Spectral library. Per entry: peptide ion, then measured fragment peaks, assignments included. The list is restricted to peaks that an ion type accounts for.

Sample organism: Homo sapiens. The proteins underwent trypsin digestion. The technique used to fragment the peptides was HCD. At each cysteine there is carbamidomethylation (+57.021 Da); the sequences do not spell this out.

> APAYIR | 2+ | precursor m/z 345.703
136.076=2 Imm-Y
141.103=29 a2+
169.099=19 b2+
175.120=10 y1+
207.115=1 int(AY-CO)
235.110=2 int(AY)
240.137=1 b3+
271.179=4 y2-NH3+
288.205=6 y2+
310.184=77 y5++
332.163=3 int(PAY)
451.270=36 y3+
505.284=2 y4-NH3+
522.308=100 y4+
619.361=25 y5+
ID confidence: 0.99